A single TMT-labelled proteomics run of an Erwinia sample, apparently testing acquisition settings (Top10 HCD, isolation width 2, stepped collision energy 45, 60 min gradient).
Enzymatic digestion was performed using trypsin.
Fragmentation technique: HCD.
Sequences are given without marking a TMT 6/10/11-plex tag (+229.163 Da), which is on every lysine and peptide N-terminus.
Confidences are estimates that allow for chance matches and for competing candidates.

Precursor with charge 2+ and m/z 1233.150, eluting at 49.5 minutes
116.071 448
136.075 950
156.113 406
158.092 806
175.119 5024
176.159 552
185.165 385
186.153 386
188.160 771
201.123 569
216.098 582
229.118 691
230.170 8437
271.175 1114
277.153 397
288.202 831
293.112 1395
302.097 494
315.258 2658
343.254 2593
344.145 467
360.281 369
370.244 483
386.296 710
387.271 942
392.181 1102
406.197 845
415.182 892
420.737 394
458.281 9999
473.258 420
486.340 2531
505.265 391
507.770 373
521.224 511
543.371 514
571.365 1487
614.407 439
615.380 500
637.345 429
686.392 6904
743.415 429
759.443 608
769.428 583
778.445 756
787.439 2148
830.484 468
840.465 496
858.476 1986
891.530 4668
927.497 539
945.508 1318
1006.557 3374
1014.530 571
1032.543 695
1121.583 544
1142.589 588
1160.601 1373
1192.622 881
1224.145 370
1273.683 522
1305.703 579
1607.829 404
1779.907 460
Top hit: LDLDTASSQLADDIYEVVLR
Probability: 90%
Close rivals: none close
Modified residues: only the fixed ones | Chemical formula: C105[13C]4H178N25[15N]O38 | Theoretical neutral mass: 2464.2900 Da | Share of listed intensity explained: 92% | Bond coverage: 19 of 19 | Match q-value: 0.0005 | Precursor neutral mass: 2464.285 Da
Peak identities:
ion	m/z
imm Y	136.075
y(1)-NH3	158.092
y(1)	175.119
internal DL-CO	201.123
internal SQ	216.098
internal DL	229.118
tag ion	230.170
y(2)-NH3	271.175
internal IY	277.153
y(2)	288.202
internal YE	293.112
internal ADD	302.097
a(1)	315.258
b(1)	343.254
internal DLD	344.145
y(3)-NH3	370.244
y(3)	387.271
internal DIY	392.181
internal IYE	406.197
internal LADD	415.182
b(2)	458.281
y(4)	486.340
internal IYEV	505.265
internal DIYE	521.224
a(3)	543.371
b(3)	571.365
y(5)	615.380
b(4)	686.392
a(5)	759.443
b(5)-H2O	769.428
y(6)	778.445
b(5)	787.439
a(6)	830.484
b(6)-H2O	840.465
b(6)	858.476
y(7)	891.530
b(7)-H2O	927.497
b(7)	945.508
y(8)	1006.557
b(8)-H2O	1014.530
b(8)	1032.543
y(9)	1121.583
b(9)-H2O	1142.589
b(9)	1160.601
y(10)	1192.622
p-H2O^2	1224.145
b(10)	1273.683
y(11)	1305.703
y(14)	1607.829
y(16)	1779.907